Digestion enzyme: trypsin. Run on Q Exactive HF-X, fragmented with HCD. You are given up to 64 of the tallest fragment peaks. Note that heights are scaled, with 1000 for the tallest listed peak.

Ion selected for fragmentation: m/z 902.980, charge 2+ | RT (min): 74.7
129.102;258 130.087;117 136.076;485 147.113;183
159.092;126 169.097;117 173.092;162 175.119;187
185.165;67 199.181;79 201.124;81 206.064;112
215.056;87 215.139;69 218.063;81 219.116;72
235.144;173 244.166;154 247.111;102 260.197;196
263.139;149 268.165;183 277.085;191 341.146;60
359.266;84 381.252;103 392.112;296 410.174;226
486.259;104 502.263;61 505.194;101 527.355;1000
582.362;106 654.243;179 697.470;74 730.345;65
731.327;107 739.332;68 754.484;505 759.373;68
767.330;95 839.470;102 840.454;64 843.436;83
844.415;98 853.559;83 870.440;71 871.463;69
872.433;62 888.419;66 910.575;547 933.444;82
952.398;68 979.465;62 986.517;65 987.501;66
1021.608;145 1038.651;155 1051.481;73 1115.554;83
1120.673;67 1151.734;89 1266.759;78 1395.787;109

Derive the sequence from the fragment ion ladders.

The precursor m/z of 902.980 at charge 2+ translates to a neutral mass of 1803.945 Da.

y ions: C-terminus first, starting mass water plus a proton (19.018):
y1 147.113: +128.095 = K
y2 260.197: +113.084 = L/I
y3 359.266: +99.069 = V
y5 527.355: +168.089 = a gap (could be A + P, in either order)
y7 697.470: +170.115 = a gap (could be A + V, or G + L/I, in either order)
y8 754.484: +57.014 = G
y9 853.559: +99.075 = V
y10 910.575: +57.016 = G
y? 1266.759: +356.184 = a gap, left open
y? 1395.787: +129.028 = E
Intact peptide (MH+) less the final y ion: 409.17 = a gap, left open

Take a proton (1.007) as the start and read the b series from the N-terminus:
b2 263.139: +262.132 = a gap (could be V + Y, in either order)
b3 410.174: +147.035 = M(+15.99)
b5 654.243: +244.069 = a gap (could be D + E, or M(+15.99) + P, in either order)
b6 767.330: +113.087 = L/I
b8 952.398: +185.068 = a gap (could be A + N, or G + Q, in either order)
b9 1051.481: +99.083 = V

Given the precursor mass, the b ion at 654.243 and the y ion at 1266.759 break bonds that are 115.04 apart: D
Given the precursor mass, the b ion at 767.330 and the y ion at 910.575 break bonds that are 128.06 apart: Q

What the steps support is [gap 262.132]M(ox)EDLQGVG[gap 170.115][gap 168.089]VLK; they leave the rest open. L stands for leucine or isoleucine, which have the same mass.

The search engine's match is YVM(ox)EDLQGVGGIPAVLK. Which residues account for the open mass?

262.132: YV, 262.132 by calculation
170.115: GI, 170.106 by calculation
168.089: PA, 168.090 by calculation
Whole peptide: calculated 1803.944 Da, measured 1803.945.

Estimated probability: 0.99
Ions assigned:
y1 147.11
y2 260.20
y3 359.27
y5 527.36
y7 697.47
y8 754.48
y9 853.56
y10 910.58
y13 1266.76
y14 1395.79
b2 263.14
b3 410.17
b5 654.24
b6 767.33
b8 952.40
b9 1051.48
y1-H2O 129.10
y1-NH3 130.09
y11-NH3 1021.61
a2 235.14
a6 739.33
internal-PA 169.10
internal-VM(ox)-CO 219.12
internal-VM(ox) 247.11
internal-GIP 268.17
internal-M(ox)E 277.09
internal-IPAV 381.25
internal-M(ox)ED 392.11
internal-M(ox)EDL 505.19
imm. Y 136.08